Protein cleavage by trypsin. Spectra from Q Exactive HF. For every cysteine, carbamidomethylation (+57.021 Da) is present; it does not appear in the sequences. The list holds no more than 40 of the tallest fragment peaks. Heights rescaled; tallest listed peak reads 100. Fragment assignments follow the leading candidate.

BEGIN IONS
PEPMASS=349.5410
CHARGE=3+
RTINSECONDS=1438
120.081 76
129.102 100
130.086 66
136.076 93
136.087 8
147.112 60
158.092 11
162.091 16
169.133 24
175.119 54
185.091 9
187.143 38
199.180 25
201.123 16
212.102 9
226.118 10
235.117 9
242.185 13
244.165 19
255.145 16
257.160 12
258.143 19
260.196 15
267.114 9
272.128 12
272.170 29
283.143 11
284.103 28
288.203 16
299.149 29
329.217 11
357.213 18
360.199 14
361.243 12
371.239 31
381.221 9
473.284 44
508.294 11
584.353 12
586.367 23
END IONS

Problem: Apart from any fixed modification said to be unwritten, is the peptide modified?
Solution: Nope.

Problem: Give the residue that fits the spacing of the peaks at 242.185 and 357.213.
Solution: The gap comes to 115.028. The residue that fits is aspartate (D), residue mass 115.027.

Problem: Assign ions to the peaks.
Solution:
147.112: y1 +K
260.196: y2 +I
361.243: y3 +T
242.185: b2 +LK
357.213: b3 +D
129.102: y1-H2O
130.086: y1-NH3
329.217: a3

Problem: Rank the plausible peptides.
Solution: LKDIDTTIK (0.98)